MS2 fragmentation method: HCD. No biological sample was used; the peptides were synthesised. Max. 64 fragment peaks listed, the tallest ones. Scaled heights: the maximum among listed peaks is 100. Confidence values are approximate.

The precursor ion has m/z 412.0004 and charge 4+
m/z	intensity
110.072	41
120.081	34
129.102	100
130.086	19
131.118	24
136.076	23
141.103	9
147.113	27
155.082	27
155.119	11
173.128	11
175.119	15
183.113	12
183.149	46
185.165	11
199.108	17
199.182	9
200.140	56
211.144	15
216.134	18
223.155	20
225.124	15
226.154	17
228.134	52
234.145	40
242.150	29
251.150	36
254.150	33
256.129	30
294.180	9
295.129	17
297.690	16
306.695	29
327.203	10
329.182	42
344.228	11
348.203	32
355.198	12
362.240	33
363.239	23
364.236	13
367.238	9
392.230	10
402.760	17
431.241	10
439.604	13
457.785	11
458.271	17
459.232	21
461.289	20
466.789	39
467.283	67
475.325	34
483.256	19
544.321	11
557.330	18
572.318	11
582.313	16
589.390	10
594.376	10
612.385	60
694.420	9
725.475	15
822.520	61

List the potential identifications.
* NITPGVIQPLHIKSK: 99%

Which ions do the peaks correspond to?
129.102 y1-H2O
467.283 y8-NH3++
822.520 y7
612.385 y5
200.140 a2
228.134 b2
183.149 int PL-CO
329.182 b3
110.072 imm H
234.145 y2
466.789 y8-H2O++
251.150 int LH
475.325 y4
254.150 int PGV
362.240 y3
348.203 int PLH
256.129 int TPG
242.150 int IQ
306.695 y5++
147.113 y1
155.082 int PG
363.239 y6++
461.289 int PLHI
223.155 int LH-CO
483.256 b5
130.086 y1-NH3
216.134 y2-H2O
199.108 int TP
402.760 y7-H2O++
297.690 y5-H2O++
211.144 int PL
725.475 y6
439.604 y12+++
364.236 int LHI
355.198 int TPGV
344.228 y3-H2O
594.376 y5-H2O